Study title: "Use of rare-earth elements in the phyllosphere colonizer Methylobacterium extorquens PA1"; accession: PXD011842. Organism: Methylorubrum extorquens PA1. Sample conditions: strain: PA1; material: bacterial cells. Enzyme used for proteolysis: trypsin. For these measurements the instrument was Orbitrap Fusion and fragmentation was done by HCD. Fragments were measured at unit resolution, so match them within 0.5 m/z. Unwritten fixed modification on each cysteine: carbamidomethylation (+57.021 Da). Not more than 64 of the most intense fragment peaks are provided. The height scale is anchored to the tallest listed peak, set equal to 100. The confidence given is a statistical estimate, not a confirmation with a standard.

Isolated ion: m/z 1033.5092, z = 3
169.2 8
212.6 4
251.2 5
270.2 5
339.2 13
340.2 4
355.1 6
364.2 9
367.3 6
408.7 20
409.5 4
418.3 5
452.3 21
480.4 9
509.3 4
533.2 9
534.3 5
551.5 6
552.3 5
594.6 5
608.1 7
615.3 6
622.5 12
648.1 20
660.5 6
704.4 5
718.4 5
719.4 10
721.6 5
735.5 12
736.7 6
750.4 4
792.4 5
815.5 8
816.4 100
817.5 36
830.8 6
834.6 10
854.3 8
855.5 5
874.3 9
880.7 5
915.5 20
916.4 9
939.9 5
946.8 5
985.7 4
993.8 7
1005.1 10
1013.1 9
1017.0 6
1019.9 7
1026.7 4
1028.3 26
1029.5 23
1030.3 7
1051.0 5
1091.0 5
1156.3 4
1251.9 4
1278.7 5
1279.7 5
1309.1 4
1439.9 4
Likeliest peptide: LGIPVAAIVDTNCNPDGISYIVPAN(+0.98)DDAGR, 95%
Mods: deamidation on N25
Intensity explained: 51%
Bonds covered: 13 of 29
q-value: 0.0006
Protein: Small ribosomal subunit protein uS2 (rpsB, A9W4G3)
Measured neutral mass: 3097.506 Da
Residues the ladder does not order: L1-V5, D10-G17, S19-I21, D27-R30
Peak identities: 418.3 y4 | 533.2 y5 | 648.1 y6 | 719.4 y7 | 816.4 y8 | 408.7 y8^2 | 915.5 y9 | 1278.7 y12 | 480.4 b5 | 551.5 b6 | 622.5 b7 | 735.5 b8 | 834.6 b9 | 854.3 b17^2 | 452.3 a5 | 817.5 y8 iso1 | 916.4 y9 iso1 | 1279.7 y12 iso1